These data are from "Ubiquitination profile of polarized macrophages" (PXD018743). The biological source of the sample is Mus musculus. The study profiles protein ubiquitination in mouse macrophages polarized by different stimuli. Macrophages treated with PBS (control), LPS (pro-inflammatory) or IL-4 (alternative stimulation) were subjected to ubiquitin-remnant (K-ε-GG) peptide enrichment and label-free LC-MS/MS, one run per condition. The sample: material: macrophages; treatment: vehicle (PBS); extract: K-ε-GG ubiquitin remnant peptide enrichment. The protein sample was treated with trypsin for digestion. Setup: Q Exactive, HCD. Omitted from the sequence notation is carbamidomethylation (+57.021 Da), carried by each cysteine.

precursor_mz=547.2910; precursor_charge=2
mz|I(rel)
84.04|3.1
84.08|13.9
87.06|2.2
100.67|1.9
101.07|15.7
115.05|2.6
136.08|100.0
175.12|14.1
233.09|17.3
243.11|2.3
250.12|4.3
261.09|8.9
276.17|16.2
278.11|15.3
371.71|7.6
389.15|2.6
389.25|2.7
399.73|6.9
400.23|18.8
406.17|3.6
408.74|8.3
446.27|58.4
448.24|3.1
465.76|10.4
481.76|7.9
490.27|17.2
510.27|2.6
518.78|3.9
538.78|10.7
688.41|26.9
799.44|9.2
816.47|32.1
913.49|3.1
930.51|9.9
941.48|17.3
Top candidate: YNQK[+114.0429]GLTR
Confidence: 99%
Not ruled out: none
Elemental formula: C46H76N16O15; Theoretical neutral mass: 1092.5676 Da; Precursor error: -0.1 ppm; Intensity explained: 80%; Protein match: 1-phosphatidylinositol 4,5-bisphosphate phosphodiesterase gamma-2 (Plcg2, Q8CIH5); Position in protein: 977-984; Species: Mus musculus; Measured neutral mass: 1092.567 Da
Identified fragments: Y immonium 136.08, y4+ 446.27, y6+ 816.47, y5+ 688.41, y6-NH3++ 400.23, y2+ 276.17, Q immonium 101.07, b2+ 278.11, y1+ 175.12, p-NH3++ 538.78, y7++ 465.76, y7+ 930.51, y6-NH3+ 799.44, b2-NH3+ 261.09, y6++ 408.74, y6-H2O++ 399.73, a2+ 250.12, b3+ 406.17, y7-NH3+ 913.49, Q-NH3 immonium 84.04, y3+ 389.25, b3-NH3+ 389.15, internal-NQ 243.11, N immonium 87.06